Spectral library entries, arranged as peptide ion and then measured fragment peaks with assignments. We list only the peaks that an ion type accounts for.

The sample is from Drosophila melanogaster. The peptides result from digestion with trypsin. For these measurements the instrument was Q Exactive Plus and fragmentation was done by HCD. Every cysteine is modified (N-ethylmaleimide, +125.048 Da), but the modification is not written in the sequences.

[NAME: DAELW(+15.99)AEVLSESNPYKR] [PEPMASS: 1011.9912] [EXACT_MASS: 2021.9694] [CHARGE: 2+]
Product m/z,RelativeIntensity,label
159.08,12,a2
175.12,33,y1
187.07,39,b2
201.09,5,internal AE
288.12,10,a3
316.11,100,b3
316.17,12,internal LW(+15.99)
401.20,5,a4
429.20,26,b4
502.23,5,internal W(+15.99)AEV
516.24,9,internal AELW(+15.99)
563.33,26,y4
613.26,7,b5-H2O
631.27,16,b5
677.37,7,y5
696.86,6,y12^2+
702.31,22,b6
764.41,30,y6
788.89,72,y13-H2O^2+
797.90,15,y13^2+
813.34,6,b7-H2O
831.35,22,b7
845.43,6,y14-H2O^2+
854.44,22,y14^2+
893.45,20,y7
912.41,9,b8-H2O
918.96,7,y15^2+
930.42,20,b8
954.48,14,y16^2+
980.48,80,y8
1002.99,23,precursor-H2O^2+
1003.48,44,precursor-NH3^2+
1043.51,7,b9
1093.56,79,y9
1192.63,54,y10
1321.68,54,y11
1392.71,64,y12
1576.77,23,y13-H2O
1594.79,39,y13
1707.87,6,y14
Chance of being right: 0.90